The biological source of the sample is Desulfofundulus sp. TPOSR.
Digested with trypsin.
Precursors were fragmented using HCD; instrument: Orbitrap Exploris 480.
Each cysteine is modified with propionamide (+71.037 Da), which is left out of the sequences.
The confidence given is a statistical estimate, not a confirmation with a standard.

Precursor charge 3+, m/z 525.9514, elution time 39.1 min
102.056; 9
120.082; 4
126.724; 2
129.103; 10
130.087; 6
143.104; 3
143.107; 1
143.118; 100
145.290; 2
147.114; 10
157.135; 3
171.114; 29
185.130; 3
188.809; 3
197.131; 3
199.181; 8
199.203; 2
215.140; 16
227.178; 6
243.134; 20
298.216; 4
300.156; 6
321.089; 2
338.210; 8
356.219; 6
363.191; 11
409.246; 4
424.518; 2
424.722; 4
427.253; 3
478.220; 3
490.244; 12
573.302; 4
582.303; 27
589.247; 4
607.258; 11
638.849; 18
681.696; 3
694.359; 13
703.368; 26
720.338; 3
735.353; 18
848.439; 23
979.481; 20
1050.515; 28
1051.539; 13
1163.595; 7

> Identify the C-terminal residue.
Lysine, i.e. K.

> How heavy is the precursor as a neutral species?
Take the m/z, subtract 1.00728, multiply what remains by 3, and you get 1574.832 Da.

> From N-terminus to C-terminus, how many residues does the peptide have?
The peptide is 14 residues long.

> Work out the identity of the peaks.
147.11 [y1 +K], 363.19 [y3 +SE], 478.22 [y4 +D], 607.26 [y5 +E], 735.35 [y6 +K], 848.44 [y7 +L], 424.72 [y7²⁺], 979.48 [y8 +M], 490.24 [y8²⁺], 1050.52 [y9 +A], 1163.60 [y10 +L], 582.30 [y10²⁺], 638.85 [y11²⁺ +L], 703.37 [y12²⁺ +E], 171.11 [b2 +GL], 300.16 [b3 +E], 129.10 [y1-H2O], 130.09 [y1-NH3], 589.25 [y5-H2O], 573.30 [y10-H2O²⁺], 694.36 [y12-H2O²⁺], 143.12 [a2], 157.14 [internal LA-CO], 185.13 [internal LA], 199.18 [internal LL-CO], 215.14 [internal LE-CO], 227.18 [internal LL], 243.13 [internal LE], 298.22 [internal LLA], 338.21 [internal LEL-H2O], 356.22 [internal LEL], 427.25 [internal ELLA], 102.06 [Imm-E]

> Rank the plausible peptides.
GLELLAMLKEDSEK
Estimated probability: 0.99

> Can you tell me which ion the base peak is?
The signal at m/z 143.118 corresponds to a2, namely the first 2 residues (GL), charge 1+, minus CO.

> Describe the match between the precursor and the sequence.
That is an error of +6.2 ppm, since the calculated m/z is 525.9481.

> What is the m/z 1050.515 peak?
m/z 1050.515 is assigned as y9, that is, the last 9 residues (AMLKEDSEK), charge 1+.

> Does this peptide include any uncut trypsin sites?
1 (after K9).